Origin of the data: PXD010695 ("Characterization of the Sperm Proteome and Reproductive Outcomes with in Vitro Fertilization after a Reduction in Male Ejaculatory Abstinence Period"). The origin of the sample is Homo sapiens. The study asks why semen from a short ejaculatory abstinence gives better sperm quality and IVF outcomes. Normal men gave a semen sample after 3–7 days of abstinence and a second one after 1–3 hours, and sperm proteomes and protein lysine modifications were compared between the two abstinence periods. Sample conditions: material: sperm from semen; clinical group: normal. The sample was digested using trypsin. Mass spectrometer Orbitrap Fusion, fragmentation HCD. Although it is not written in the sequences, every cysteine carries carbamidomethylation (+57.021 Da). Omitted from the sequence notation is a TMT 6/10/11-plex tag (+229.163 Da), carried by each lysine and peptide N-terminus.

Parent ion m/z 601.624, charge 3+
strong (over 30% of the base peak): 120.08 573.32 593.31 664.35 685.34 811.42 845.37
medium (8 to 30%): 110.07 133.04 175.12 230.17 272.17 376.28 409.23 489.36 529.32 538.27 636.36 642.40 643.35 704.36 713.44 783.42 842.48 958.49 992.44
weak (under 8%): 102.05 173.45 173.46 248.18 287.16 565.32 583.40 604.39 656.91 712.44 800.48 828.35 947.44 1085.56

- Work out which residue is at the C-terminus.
  Arginine, i.e. R.

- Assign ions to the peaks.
  175.12  y1
272.17  y2
409.23  y3
538.27  y4
685.34  y5
845.37  y6
992.44  y7
593.31  b3
664.35  b4
811.42  b5
958.49  b6
828.35  y6-NH3
565.32  a3
636.36  a4
783.42  a5
102.05  Imm-E
110.07  Imm-H
120.08  Imm-F
133.04  Imm-C(cam)
230.17  cleaved tag

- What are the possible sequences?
  1) FSEAFFCFEHPR - near certain

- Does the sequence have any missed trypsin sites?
  Zero missed sites.

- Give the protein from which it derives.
  Protein FAM135A (FAM135A, Q9P2D6), residues 347 to 358.

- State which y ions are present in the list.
  y1, y2, y3, y4, y5, y6 and y7.

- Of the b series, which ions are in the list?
  b3, b4, b5 and b6.